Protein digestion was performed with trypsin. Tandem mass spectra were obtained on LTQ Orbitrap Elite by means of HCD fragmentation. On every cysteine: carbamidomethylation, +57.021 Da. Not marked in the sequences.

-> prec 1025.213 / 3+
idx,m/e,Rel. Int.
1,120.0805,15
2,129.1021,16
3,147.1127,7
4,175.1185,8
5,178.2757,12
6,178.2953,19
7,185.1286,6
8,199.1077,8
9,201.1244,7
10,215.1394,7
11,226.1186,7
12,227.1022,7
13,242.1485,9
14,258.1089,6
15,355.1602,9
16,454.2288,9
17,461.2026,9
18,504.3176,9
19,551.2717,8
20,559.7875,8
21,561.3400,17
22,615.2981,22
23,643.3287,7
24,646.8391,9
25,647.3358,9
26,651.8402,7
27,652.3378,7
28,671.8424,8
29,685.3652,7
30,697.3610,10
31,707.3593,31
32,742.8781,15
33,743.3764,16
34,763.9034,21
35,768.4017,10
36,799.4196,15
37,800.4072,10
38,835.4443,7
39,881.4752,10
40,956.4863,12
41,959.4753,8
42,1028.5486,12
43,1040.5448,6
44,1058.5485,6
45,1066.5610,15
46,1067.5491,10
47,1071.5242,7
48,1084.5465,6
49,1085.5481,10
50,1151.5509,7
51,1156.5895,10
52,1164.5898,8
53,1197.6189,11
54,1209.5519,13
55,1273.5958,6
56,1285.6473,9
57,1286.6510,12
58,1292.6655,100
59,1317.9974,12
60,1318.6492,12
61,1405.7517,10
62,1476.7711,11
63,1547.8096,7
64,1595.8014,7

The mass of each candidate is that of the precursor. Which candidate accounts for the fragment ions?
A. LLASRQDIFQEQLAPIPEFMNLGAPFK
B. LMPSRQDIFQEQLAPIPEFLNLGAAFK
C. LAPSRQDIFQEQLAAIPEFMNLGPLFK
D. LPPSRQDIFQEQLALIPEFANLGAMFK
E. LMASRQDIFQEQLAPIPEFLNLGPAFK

Answer: C
Counting the matched b and y ions gives 2 for A, 1 for B, 19 for C, 1 for D and 2 for E.

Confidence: 99%
Labelled peaks: 1292.6655 [y11] | 707.3593 [b12^2+] | 763.9034 [b13^2+] | 561.3400 [y5] | 129.1021 [y1-H2O] | 120.0805 [imm(F)] | 799.4196 [b14^2+] | 1066.5610 [y9] | 1286.6510 [b11 isotope] | 1028.5486 [b9] | 1476.7711 [y13] | 881.4752 [b8] | 1405.7517 [y12] | 1156.5895 [b10] | 697.3610 [int PSRQDI] | 768.4017 [b7] | 504.3176 [y4] | 1285.6473 [b11] | 647.3358 [y11^2+ isotope] | 242.1485 [int QL] | 646.8391 [y11^2+] | 199.1077 [int PE-CO] | 1547.8096 [y14] | 147.1127 [y1] | 643.3287 [b11^2+] | 227.1022 [int PE] | 185.1286 [b2] | 258.1089 [int QE]